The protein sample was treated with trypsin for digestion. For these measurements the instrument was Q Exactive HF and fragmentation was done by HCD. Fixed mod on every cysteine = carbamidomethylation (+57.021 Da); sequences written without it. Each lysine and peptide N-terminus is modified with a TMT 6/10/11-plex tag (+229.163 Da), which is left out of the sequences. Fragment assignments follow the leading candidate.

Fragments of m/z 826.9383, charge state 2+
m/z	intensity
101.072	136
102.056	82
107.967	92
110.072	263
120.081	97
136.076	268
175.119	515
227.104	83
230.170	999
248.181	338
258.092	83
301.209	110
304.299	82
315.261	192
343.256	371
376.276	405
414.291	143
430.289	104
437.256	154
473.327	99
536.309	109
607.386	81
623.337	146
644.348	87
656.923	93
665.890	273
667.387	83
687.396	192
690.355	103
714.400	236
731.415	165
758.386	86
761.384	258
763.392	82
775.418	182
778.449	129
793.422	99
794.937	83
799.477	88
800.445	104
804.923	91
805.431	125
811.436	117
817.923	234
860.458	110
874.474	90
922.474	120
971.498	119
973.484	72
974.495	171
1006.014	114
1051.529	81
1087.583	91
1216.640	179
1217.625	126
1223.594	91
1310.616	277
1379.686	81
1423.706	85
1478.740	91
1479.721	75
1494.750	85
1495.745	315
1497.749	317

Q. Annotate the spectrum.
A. 102.056 is imm. E | 136.076 is imm. Y | 175.119 is y1 | 230.170 is tag ion | 315.261 is a1 | 343.256 is b1 | 430.289 is b2 | 437.256 is y3 | 731.415 is b5 | 775.418 is y6-H2O | 793.422 is y6 | 817.923 is precursor-H2O^2 | 860.458 is b6 | 922.474 is y7 | 974.495 is b7 | 1087.583 is b8 | 1216.640 is b9 | 1223.594 is y10 | 1310.616 is y11 | 1379.686 is b10 | 1478.740 is b11

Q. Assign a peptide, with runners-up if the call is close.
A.
1. LSTAEENLEYVR (prob. 99%)